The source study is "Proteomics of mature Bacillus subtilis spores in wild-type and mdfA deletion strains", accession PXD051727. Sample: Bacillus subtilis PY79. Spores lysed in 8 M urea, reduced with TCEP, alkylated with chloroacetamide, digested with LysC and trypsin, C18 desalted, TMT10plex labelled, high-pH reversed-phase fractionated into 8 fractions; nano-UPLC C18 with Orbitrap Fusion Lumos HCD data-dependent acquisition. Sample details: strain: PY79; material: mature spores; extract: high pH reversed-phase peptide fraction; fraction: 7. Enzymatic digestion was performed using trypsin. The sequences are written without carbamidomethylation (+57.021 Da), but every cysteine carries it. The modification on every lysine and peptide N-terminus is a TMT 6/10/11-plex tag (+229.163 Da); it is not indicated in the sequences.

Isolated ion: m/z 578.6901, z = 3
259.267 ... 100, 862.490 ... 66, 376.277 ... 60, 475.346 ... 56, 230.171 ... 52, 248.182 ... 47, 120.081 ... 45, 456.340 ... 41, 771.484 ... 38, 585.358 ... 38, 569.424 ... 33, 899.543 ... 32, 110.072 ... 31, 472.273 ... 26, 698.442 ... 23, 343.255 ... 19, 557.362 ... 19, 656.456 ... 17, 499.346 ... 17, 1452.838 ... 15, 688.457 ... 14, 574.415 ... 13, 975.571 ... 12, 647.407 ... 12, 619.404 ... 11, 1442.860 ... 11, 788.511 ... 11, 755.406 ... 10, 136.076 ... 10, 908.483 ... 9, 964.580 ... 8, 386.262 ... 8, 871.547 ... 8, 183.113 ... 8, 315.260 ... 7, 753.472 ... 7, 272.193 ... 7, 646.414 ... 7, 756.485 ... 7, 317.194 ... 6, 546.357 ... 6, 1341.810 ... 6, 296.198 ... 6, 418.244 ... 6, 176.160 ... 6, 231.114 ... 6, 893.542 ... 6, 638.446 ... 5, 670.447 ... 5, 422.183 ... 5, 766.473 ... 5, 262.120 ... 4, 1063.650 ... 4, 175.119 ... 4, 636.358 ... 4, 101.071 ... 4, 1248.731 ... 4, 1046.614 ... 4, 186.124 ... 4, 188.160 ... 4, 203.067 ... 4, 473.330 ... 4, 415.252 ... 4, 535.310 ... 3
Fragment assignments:
| m/z | ion |
|---|---|
| 101.071 | imm(Q) |
| 120.081 | imm(F) |
| 230.171 | intact tag |
| 315.260 | a1+ |
| 343.255 | b1+ |
| 376.277 | y1+ |
| 456.340 | b2+ |
| 475.346 | y2+ |
| 569.424 | b3+ |
| 574.415 | y3+ |
| 638.446 | b4-H2O+ |
| 656.456 | b4+ |
| 670.447 | y4-H2O+ |
| 688.457 | y4+ |
| 753.472 | b5-H2O+ |
| 771.484 | b5+ |
| 871.547 | a6+ |
| 899.543 | b6+ |
| 1046.614 | b7+ |
Peptide call: LLLSDQFNVVK (near certain)
Mods: only the fixed ones; Matched intensity: 43%; Bond coverage: 10 of 10; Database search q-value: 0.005; Neutral mass: 1733.048 Da; Residues whose order the peaks leave open: none